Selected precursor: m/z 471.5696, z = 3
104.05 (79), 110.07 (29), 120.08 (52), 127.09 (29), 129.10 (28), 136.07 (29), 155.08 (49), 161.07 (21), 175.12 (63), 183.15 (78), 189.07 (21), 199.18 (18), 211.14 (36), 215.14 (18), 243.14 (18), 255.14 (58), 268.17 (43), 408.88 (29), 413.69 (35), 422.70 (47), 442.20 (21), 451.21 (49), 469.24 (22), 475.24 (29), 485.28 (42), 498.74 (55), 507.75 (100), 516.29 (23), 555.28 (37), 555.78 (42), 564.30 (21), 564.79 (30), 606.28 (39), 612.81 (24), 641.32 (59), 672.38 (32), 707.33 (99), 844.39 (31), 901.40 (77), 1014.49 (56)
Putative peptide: MGPILGHTMHYR
Confidence: very high
Lower-ranked matches: none close
Mods: none
Chemical formula: C62H97N19O15S2
Theoretical neutral mass: 1411.6853 Da
Backbone bonds with an ion: 10 of 11
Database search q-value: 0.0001
Neutral mass: 1411.687 Da
Residues the ladder does not order: H10-Y11
Fragment assignments: Imm-M at 104.05 | Imm-H at 110.07 | internal GP-CO at 127.09 | Imm-Y at 136.07 | internal GP at 155.08 | a2 at 161.07 | y1 at 175.12 | internal PI-CO at 183.15 | b2 at 189.07 | internal PI at 211.14 | internal GPI at 268.17 | y10+++ at 408.88 | y6-H2O++ at 413.69 | y6++ at 422.70 | y7-H2O++ at 442.20 | y7++ at 451.21 | y3 at 475.24 | y8-H2O++ at 498.74 | y8++ at 507.75 | y9-H2O++ at 555.28 | y9-NH3++ at 555.78 | y9++ at 564.30 | y4 at 606.28 | y10++ at 612.81 | y11++ at 641.32 | y5 at 707.33 | y6 at 844.39 | y7 at 901.40 | y8 at 1014.49

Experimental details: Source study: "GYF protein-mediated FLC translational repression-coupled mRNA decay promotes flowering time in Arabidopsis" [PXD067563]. The origin of the sample is Arabidopsis thaliana. Sample conditions: material: seedlings; time: 1 week old; genotype: wild type; treatment: GFP-Trap pull-down; extract: GFP-Trap immunoprecipitate, on-bead digest. Protease used: trypsin. The instrument was Orbitrap Eclipse, and the fragmentation method was HCD.